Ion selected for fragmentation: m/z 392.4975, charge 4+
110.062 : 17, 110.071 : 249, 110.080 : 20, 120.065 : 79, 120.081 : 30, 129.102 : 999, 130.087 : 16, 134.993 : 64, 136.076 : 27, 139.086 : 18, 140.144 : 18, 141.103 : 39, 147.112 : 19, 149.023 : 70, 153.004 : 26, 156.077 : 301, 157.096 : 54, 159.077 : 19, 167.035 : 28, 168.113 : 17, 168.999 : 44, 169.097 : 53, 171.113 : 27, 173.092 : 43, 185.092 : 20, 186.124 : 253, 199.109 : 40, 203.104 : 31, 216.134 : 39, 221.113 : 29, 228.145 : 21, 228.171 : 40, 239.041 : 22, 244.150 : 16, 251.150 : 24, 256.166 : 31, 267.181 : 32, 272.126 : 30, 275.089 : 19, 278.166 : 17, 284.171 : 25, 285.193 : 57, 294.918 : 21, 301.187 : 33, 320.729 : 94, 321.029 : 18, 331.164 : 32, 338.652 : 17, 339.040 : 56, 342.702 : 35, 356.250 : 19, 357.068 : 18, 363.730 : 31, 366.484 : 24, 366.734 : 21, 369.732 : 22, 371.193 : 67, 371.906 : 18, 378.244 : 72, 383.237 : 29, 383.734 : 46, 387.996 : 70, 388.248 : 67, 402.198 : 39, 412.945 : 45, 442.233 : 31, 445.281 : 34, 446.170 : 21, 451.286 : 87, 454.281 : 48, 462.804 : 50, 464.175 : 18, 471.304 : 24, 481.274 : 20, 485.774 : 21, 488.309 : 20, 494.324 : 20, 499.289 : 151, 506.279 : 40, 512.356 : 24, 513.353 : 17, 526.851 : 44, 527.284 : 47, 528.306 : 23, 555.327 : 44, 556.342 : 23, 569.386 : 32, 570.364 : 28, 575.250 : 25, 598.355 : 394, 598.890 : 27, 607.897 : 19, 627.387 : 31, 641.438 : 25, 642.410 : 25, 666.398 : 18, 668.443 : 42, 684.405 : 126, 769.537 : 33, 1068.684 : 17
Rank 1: SKDAIKKKLTGIKH (confidence 99%)
Mods: none | Mass error: -0.5 ppm | Matched intensity: 23% | Cleavages seen: 9 of 13 | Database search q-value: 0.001 | Source protein: Cofilin-1 (CFL1, P23528) | Protein positions: 120-133 | Organism: Homo sapiens | Observed mass: 1565.961 Da | Residues the ladder does not order: S1-K2, K7-L9, G11-I12
Annotated peaks: {"156.077": "y1+", "110.071": "imm(H)", "451.286": "y12+++", "387.996": "p-H2O++++", "388.248": "p-H2O++++ isotope", "462.804": "y8++", "454.281": "y4+", "412.945": "y11+++", "555.327": "y5+", "526.851": "y9++", "199.109": "b2-NH3+", "402.198": "b4+", "216.134": "b2+", "331.164": "b3+", "642.410": "b12++", "284.171": "y2+", "471.304": "b13+++", "371.906": "b10+++", "278.166": "y5++"}

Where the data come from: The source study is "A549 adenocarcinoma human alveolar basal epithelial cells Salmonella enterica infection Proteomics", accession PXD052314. The study covers Escherichia coli and Homo sapiens. Sample conditions: strain: A549; material: cells. Digestion protocol: none (no protease). Instrument: Orbitrap Exploris 480 (fragmentation by HCD).